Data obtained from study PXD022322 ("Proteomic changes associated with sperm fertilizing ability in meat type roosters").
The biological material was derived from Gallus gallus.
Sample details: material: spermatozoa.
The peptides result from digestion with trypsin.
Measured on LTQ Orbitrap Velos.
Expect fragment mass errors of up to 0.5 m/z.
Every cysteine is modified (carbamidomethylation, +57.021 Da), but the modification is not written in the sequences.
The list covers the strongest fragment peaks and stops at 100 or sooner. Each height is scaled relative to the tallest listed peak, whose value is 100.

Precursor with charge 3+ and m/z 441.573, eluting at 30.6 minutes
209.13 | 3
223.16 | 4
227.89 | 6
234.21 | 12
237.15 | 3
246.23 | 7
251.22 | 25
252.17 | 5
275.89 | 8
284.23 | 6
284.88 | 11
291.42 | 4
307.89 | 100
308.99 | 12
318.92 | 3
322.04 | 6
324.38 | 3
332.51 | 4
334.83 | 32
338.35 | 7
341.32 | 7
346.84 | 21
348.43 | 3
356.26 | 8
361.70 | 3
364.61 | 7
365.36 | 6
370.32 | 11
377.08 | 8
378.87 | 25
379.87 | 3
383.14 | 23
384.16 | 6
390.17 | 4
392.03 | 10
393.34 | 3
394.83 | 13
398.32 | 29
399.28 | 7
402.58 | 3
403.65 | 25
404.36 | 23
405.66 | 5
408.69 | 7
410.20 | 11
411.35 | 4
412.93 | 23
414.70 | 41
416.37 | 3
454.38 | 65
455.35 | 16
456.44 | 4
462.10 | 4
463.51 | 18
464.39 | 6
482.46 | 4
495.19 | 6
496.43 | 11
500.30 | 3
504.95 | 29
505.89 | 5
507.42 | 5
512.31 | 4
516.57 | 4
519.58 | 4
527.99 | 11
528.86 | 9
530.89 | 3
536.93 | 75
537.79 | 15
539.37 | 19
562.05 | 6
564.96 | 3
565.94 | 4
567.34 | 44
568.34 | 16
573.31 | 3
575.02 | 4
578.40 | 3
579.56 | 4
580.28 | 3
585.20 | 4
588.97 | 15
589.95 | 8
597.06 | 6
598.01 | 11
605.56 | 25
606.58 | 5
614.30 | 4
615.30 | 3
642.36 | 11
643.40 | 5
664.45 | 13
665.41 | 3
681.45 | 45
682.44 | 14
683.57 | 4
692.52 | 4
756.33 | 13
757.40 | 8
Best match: LHM[Oxidation]PFNLAHVK
P(correct): 0.99
PTMs: oxidation on M3
Elemental formula: C61H95N17O14S
Bond coverage: 10 of 10
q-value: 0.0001
Neutral mass: 1321.697 Da
Annotated peaks: 536.93 (y9++); 454.38 (y4+); 681.45 (y6+); 567.34 (y5+); 414.70 (y7++); 398.32 (b3+); 605.56 (y10++); 378.87 (b6++); 251.22 (b2+); 383.14 (y3+); 539.37 (b9++); 463.51 (y8++); 455.35 (y4+ iso1); 568.34 (y5+ iso1); 588.97 (b10++); 682.44 (y6+ iso1); 756.33 (b6+); 642.36 (b5+); 757.40 (b6+ iso1); 399.28 (b3+ iso1); 246.23 (y2+); 495.19 (b4+); 384.16 (y3+ iso1); 643.40 (b5+ iso1)